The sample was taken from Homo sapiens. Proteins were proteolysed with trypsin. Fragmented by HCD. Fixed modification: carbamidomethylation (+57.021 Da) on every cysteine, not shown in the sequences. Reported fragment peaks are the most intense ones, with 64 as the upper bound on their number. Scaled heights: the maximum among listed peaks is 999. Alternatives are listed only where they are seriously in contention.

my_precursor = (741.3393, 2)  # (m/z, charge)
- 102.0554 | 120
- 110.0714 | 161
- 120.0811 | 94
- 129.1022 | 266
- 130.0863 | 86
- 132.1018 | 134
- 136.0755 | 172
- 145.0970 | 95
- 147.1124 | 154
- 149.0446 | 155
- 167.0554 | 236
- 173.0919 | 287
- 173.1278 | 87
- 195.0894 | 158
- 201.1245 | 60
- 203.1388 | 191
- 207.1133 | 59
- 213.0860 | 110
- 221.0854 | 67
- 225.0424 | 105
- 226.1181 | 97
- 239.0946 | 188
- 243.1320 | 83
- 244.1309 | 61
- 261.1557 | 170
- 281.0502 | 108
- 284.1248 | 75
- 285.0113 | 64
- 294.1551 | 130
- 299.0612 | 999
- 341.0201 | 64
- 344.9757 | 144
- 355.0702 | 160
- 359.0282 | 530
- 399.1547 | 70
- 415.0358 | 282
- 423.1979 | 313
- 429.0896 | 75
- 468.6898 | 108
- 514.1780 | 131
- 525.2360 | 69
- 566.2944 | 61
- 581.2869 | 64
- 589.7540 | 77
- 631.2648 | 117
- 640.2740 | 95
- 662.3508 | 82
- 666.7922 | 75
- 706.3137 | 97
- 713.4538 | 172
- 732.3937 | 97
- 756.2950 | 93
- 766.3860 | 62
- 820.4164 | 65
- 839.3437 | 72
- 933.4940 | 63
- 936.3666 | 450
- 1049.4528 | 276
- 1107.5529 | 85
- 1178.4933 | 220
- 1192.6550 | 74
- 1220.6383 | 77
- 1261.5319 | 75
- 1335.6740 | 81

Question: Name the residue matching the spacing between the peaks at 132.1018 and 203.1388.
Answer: A residue mass of 71.0371, that of alanine (A), matches the observed gap of 71.0370.

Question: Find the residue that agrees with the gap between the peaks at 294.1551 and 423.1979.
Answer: Taking the difference yields 129.0428, in agreement with glutamate (E), residue mass 129.0426.

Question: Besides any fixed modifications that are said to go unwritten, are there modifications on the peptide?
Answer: No, none.

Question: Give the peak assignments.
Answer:
ion	m/z
y(1)	132.1018
y(2)	203.1388
b(2)	195.0894
b(3)	294.1551
b(4)	423.1979
b(7)	706.3137
b(9)	936.3666
b(9)²⁺	468.6898
b(10)	1049.4528
b(10)²⁺	525.2360
b(11)	1178.4933
b(11)²⁺	589.7540
b(12)²⁺	640.2740
b(12)-H2O	1261.5319
b(12)-H2O²⁺	631.2648
b(13)-H2O²⁺	666.7922
EPG internal	284.1248
PGEDD internal	514.1780
imm E	102.0554
imm H	110.0714

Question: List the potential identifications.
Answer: GHVEPGEDDLETAL
Probability correct: 0.99
Also possible: none

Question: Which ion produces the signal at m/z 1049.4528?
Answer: m/z 1049.4528 = b(10); the first 10 residues (GHVEPGEDDL), charge 1+.

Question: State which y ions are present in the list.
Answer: y1 and y2.

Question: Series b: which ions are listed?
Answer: b2, b3, b4, b7, b9, b10, b11 and b12.

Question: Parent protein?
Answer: Bis(5'-nucleosyl)-tetraphosphatase [asymmetrical] (NUDT2, P50583), residues 43 to 56.